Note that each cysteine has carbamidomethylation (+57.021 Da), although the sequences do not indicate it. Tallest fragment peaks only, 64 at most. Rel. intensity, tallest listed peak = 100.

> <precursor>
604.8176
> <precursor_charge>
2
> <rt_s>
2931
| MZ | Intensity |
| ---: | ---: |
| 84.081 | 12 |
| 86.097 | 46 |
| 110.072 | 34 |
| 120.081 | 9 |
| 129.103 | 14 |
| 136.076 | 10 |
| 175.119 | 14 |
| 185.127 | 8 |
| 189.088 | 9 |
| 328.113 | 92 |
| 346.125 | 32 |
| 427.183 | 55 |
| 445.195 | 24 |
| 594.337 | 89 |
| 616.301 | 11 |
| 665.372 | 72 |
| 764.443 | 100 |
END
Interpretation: [Acetyl]-SDTVVAPPGAPR
P(correct): 0.90
Competing matches: none
Formula: C52H85N15O18; Precursor error: +0.8 ppm; Intensity explained: 76%; Backbone bonds with an ion: 5 of 11
Fragment assignments: y1 = 175.119; b3-H2O = 328.113; b3 = 346.125; b4-H2O = 427.183; b4 = 445.195; y6 = 594.337; y7 = 665.372; y8 = 764.443

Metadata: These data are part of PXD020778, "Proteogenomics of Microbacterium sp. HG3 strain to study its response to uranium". Species: Microbacterium sp. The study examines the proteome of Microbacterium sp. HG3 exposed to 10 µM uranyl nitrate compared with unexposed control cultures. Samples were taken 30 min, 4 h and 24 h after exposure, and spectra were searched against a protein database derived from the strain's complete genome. Sample conditions: strain: HG3. Digestion enzyme: trypsin. Instrument for these spectra: Q Exactive HF.